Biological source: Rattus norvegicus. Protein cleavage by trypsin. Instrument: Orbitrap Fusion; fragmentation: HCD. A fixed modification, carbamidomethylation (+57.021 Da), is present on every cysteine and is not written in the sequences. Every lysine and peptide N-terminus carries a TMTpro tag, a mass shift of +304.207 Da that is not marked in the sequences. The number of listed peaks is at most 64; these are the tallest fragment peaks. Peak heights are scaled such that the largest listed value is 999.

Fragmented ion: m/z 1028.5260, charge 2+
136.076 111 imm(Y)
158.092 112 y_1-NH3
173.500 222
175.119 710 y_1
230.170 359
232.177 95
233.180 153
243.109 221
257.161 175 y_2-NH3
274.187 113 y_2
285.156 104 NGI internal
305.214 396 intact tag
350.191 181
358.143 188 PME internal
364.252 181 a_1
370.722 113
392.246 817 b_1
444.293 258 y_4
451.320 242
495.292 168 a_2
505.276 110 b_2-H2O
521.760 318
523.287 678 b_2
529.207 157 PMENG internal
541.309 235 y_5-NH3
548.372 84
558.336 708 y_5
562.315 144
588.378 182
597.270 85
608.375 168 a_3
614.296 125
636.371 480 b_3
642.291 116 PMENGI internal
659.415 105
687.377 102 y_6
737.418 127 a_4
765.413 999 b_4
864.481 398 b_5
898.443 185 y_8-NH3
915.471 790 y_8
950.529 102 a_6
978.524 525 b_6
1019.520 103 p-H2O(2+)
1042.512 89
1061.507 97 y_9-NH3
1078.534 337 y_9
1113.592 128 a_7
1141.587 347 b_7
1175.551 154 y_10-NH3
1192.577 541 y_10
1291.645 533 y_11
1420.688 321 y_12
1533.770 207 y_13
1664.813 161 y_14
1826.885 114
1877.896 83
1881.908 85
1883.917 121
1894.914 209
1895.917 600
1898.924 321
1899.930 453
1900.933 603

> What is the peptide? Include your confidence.
SMLEVNYPMENGIVR - 99%

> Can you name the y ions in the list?
y1, y2, y4, y5, y6, y8, y9, y10, y11, y12, y13 and y14.

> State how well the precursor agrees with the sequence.
Compared with the calculated m/z (1028.5300), the error amounts to -3.9 ppm.